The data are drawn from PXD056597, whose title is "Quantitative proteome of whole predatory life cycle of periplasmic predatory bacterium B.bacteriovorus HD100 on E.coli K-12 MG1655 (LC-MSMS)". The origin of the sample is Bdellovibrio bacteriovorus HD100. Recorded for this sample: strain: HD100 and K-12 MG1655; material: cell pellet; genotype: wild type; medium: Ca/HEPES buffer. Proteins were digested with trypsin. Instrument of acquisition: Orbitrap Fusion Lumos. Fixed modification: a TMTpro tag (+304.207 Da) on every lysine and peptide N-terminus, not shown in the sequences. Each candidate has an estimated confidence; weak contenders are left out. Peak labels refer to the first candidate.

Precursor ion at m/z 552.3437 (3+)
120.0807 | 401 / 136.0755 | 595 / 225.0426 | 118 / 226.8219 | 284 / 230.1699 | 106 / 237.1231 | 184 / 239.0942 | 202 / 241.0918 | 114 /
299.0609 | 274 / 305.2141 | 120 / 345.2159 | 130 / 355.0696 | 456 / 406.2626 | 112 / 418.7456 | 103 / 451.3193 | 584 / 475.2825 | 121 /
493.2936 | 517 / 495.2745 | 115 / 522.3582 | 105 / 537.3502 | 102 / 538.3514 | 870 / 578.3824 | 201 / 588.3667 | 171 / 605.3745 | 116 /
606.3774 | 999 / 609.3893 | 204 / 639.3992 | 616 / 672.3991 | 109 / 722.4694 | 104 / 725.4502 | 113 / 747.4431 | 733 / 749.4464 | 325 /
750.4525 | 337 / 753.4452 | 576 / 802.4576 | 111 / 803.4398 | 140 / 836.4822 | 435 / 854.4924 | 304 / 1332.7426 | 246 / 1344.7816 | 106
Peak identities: {"451.3193": "y1 +K", "522.3582": "y2 +A", "609.3893": "y3 +S", "722.4694": "y4 +L", "345.2159": "b3^2 +IRD", "475.2825": "y6-NH3^2", "672.3991": "b3-NH3", "802.4576": "b4-H2O", "803.4398": "b4-NH3", "305.2141": "tag ion"}
Peptide candidates:
* IRDMILSAK, 55%
* IRDMIISAK, 35%
Measured neutral mass: 1654.009 Da
Probable second peptide in the scan: TSIFTYTSK, 3+, precursor 552.65. Ions: b2 493.2936, y2 538.3514, b3 606.3774, y3 639.3992, b4 753.4452, b5 854.4924